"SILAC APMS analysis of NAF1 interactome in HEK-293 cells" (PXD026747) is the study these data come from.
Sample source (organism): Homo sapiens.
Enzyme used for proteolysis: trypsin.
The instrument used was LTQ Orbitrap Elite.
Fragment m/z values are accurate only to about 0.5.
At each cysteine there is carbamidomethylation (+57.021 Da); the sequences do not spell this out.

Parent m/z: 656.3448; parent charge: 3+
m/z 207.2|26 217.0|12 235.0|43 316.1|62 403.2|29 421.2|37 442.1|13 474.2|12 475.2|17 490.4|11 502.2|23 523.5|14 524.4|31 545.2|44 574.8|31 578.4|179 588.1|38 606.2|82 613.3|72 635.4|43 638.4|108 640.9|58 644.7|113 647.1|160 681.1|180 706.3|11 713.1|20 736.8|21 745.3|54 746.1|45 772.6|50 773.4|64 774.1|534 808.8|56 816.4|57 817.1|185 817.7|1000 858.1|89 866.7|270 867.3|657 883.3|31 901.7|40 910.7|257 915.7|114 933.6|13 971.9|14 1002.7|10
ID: FSVSGEGEGDATYGK(+4.03)LTLK(+4.03) (0.90)
PTMs: a SILAC label on K15 and a SILAC label on K19; Chemical formula: C86H127[2H]8N21O31; Mass error: -0.5 ppm; Matched intensity: 63%; From protein: Green fluorescent protein (GFP, P42212); Protein's organism: Aequorea victoria; Precursor neutral mass: 1966.013 Da
Annotated peaks: a(2) = 207.2 | b(2) = 235.0 | b(3)-H2O = 316.1 | b(4)-H2O = 403.2 | b(4) = 421.2 | y(9)++ = 502.2 | y(17)+++ = 578.4 | y(11)++ = 588.1 | y(13)++ = 681.1 | y(15)++ = 774.1 | y(16)++ = 817.7 | y(17)-H2O++ = 858.1 | y(17)++ = 867.3 | y(18)++ = 910.7 | y(9) = 1002.7